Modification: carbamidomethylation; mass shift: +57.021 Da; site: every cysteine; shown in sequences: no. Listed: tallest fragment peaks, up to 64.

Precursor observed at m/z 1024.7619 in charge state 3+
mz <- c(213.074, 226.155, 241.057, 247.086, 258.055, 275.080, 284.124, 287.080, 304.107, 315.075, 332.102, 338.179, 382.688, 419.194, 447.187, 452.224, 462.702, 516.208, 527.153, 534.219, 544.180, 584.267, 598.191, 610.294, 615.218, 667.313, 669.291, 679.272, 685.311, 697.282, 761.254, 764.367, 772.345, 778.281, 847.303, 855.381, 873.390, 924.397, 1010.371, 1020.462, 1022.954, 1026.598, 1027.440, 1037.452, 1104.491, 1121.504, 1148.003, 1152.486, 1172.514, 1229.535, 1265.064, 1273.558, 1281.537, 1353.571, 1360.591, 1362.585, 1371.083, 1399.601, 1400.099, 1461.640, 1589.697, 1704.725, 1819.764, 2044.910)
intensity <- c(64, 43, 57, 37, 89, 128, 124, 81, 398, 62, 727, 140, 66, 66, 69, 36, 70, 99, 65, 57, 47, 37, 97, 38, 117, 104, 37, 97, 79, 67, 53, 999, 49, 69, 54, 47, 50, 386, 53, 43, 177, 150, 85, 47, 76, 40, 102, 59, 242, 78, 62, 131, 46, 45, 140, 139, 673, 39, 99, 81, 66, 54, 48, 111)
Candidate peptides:
1. NNCPDAYSYPKDDATSTFTCPGGTNYR, probability 0.50
2. NCNPDAYSYPKDDATSTFTCPGGTNYR, probability 0.40
Two adjacent residues could be the other way round.
Interpreted peaks (top candidate): 284.12 int(PDA); 338.18 y2; 382.69 y7²⁺; 447.19 int(PDAY); 452.22 y3; 462.70 y8²⁺; 534.22 int(PDAYS); 610.29 y5; 667.31 y6; 697.28 int(PDAYSY); 764.37 y7; 924.40 y8; 1172.51 y10; 1273.56 y11; 1360.59 y12; 1461.64 y13

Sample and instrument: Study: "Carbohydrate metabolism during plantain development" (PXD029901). The sample was taken from Musa AAB Group. Fruit pulp proteomes of two plantain banana cultivars were followed from bunch emergence to maturity to study starch and sugar synthesis and breakdown. Five plants per cultivar were sampled repeatedly, one fruit per plant, at successive weeks after bunch emergence (6 to 12 weeks analysed by proteomics), combined with metabolite quantification and flux modelling. Recorded for this sample: material: fruit pulp; extract: phenol extraction, ammonium acetate precipitation, tryptic digest. The proteins were cleaved with trypsin. The peptides were measured on Q Exactive.